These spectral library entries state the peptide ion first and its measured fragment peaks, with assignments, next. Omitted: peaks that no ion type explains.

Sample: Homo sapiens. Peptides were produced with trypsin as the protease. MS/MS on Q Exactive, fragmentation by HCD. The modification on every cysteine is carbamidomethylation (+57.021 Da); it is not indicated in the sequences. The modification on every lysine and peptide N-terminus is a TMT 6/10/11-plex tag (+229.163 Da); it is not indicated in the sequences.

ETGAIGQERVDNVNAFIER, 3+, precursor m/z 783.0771
120.08   0.392 imm(F)
158.09   0.105 y1-NH3
175.12   1.000 y1
230.17   0.898 tag ion
287.13   0.111 y2-NH3
304.16   0.088 y2
331.22   0.296 a1
359.21   0.368 b1
417.25   0.095 y3
517.28   0.110 b3
586.32   0.119 b9++
588.32   0.728 b4
666.86   0.203 y11++
693.36   0.582 b11++
701.40   0.605 b5
732.37   0.091 y6-NH3
749.40   0.097 y6
750.39   0.585 b12++
758.43   0.227 b6
799.92   0.354 b13++
848.46   0.186 y7
856.94   0.563 b14++
886.48   0.291 b7
892.46   0.519 b15++
944.49   0.224 y17++
962.51   0.851 y8
965.99   0.372 b16++
995.01   0.256 y18++
995.51   0.480 y18++ M+1
1059.53   0.096 y9-H2O
1077.53   0.397 y9
1087.05   0.226 b18++
1176.60   0.258 y10
Probability correct: 0.99

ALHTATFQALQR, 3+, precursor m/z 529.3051
120.08   0.154 imm(F)
145.10   0.066 internal TA-CO
158.09   0.053 y1-NH3
173.09   0.025 internal TA
175.12   0.267 y1
230.17   0.198 tag ion
242.15   0.025 internal LQ
273.21   0.095 a1
276.13   0.065 internal FQ
276.18   0.510 b3++
286.15   0.096 y2-NH3
301.21   0.485 b1
303.18   0.052 y2
313.19   0.047 internal QAL
317.70   0.432 b4-H2O++
326.70   0.273 b4++
347.17   0.066 internal FQA
353.22   0.108 b5-H2O++
362.22   0.088 b5++
386.30   0.180 a2
399.23   0.028 y3-NH3
403.74   0.166 b6-H2O++
412.74   0.052 b6++
414.29   1.000 b2
416.26   0.072 y3
448.22   0.026 internal ATFQ
470.27   0.022 y4-NH3
477.27   0.051 b7-H2O++
487.30   0.234 y4
523.36   0.119 a3
541.30   0.023 b8-H2O++
551.35   0.286 b3
577.81   0.024 y10-H2O++
598.33   0.148 y5-NH3
615.36   0.282 y5
762.42   0.253 y6
863.47   0.265 y7
934.51   0.192 y8
1035.56   0.059 y9
Probability correct: 0.99

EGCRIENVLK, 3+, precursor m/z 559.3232
230.17   1.000 tag ion
359.21   0.059 b1
366.69   0.206 b4++
376.28   0.772 y1
487.75   0.149 b6++
489.36   0.446 y2
544.77   0.140 b7++
576.26   0.057 b3
588.43   0.095 y3
594.31   0.104 b8++
659.38   0.123 y9++
702.47   0.154 y4
715.34   0.297 b4-NH3
828.42   0.115 b5-NH3
831.51   0.052 y5
944.59   0.047 y6
957.46   0.144 b6-NH3
1071.51   0.109 b7-NH3
Probability correct: 0.99

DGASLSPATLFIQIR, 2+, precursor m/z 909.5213
120.08   0.298 imm(F)
158.09   0.165 y1-NH3
175.12   0.543 y1
230.17   1.000 tag ion
242.15   0.163 internal IQ
252.13   0.225 internal PAT-H2O
261.16   0.065 internal LF
270.15   0.127 internal PAT
345.20   0.410 b1
399.24   0.110 y3-NH3
402.22   0.163 b2
445.26   0.239 a3
473.26   0.320 b3
532.30   0.069 a4
542.28   0.122 b4-H2O
560.29   0.528 b4
645.38   0.196 a5
673.37   0.456 b5
742.39   0.221 b6-H2O
760.40   0.764 b6
900.51   0.109 precursor-H2O++
928.49   0.134 b8
1011.53   0.163 b9-H2O
1029.54   0.181 b9
1041.61   0.111 y9-NH3
1058.64   0.614 y9
1142.62   0.120 b10
1145.67   0.469 y10
1258.75   0.256 y11
1289.70   0.175 b11
1345.78   0.265 y12
1416.82   0.116 y13
1473.84   0.591 y14
Probability correct: 0.99

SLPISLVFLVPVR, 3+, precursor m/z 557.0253
120.08   0.292 imm(F)
158.09   0.017 y1-NH3
169.13   0.164 internal VP-CO
173.13   0.045 internal IS-CO
175.12   0.244 y1
185.16   0.052 internal LV-CO
197.13   0.098 internal VP
201.12   0.024 internal IS
213.16   0.017 internal LV
219.15   0.051 internal VF-CO
230.17   0.108 tag ion
233.16   0.119 internal FL-CO
247.14   0.079 internal VF
257.16   0.047 y2-NH3
261.16   0.120 internal FL
274.19   0.018 y2
289.21   0.053 a1
317.20   0.218 b1
353.23   0.017 y3-H2O
354.21   0.445 y3-NH3
360.23   0.065 internal LVF
371.24   0.367 y3
402.29   0.153 a2
412.27   0.050 b2-H2O
430.29   1.000 b2
453.28   0.048 y4-NH3
470.31   0.448 y4
527.34   0.019 b3
583.39   0.474 y5
612.43   0.090 a4
640.42   0.353 b4
699.46   0.058 a5
709.44   0.653 b5-H2O
713.43   0.019 y6-NH3
727.45   0.730 b5
730.46   0.799 y6
812.54   0.068 a6
822.53   0.142 b6-H2O
829.53   0.220 y7
840.54   0.284 b6
939.61   0.098 b7
942.61   0.019 y8
1029.65   0.055 y9
Probability correct: 0.99